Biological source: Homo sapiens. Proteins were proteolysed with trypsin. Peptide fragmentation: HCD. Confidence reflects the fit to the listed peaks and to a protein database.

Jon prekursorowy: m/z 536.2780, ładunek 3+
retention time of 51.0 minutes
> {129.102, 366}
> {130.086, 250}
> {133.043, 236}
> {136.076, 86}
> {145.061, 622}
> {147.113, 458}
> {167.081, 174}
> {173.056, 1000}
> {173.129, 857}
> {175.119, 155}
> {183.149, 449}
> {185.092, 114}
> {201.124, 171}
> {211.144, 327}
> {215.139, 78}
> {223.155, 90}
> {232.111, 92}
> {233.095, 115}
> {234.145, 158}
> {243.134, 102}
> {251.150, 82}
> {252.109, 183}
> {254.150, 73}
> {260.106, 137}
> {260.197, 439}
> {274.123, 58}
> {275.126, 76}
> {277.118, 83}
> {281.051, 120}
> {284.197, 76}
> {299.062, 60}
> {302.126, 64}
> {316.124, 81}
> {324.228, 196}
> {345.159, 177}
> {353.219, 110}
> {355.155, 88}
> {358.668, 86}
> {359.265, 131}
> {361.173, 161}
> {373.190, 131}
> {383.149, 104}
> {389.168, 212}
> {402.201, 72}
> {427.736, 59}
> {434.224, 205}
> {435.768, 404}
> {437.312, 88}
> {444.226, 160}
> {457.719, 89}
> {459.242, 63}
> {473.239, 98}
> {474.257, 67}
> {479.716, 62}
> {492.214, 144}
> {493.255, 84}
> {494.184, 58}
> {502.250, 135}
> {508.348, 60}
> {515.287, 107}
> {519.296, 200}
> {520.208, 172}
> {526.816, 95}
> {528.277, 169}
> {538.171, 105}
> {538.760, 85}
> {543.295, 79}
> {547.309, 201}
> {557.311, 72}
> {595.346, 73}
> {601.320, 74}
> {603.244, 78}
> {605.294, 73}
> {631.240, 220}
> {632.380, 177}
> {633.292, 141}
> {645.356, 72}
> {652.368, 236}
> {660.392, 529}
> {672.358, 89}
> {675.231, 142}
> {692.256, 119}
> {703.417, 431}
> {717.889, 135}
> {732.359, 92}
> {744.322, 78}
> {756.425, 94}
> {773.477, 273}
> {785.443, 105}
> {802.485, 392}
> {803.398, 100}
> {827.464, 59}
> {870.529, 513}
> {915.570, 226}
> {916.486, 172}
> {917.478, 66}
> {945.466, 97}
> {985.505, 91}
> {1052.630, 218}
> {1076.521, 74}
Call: [Carbamyl]-EMGGHHIVALC[Carbamidomethyl]VLK
ID confidence: very high
Not ruled out: n/a
Modifications: carbamylation on the N-terminus and carbamidomethylation on C11
Calculated monoisotopic mass: 1605.8120 Da
Explained intensity: 40%
Cleavages seen: 12 of 13
Taxon: Homo sapiens
Residues whose order the peaks leave open: none
Fragment ions: 129.102 = y1-H2O; 130.086 = y1-NH3; 133.043 = immonium C(cam); 145.061 = a1; 147.113 = y1; 173.056 = b1; 252.109 = int. GGH; 260.197 = y2; 284.197 = int. IVA; 345.159 = int. ALC[Carbamidomethyl]; 359.265 = y3; 373.190 = int. LC[Carbamidomethyl]V; 383.149 = int. MGGH; 389.168 = int. GGHH; 444.226 = int. VALC[Carbamidomethyl]; 519.296 = y4; 526.816 = y9++; 595.346 = y10++; 632.380 = y5; 652.368 = y12++; 692.256 = b6; 703.417 = y6; 717.889 = y13++; 802.485 = y7; 915.570 = y8; 1052.630 = y9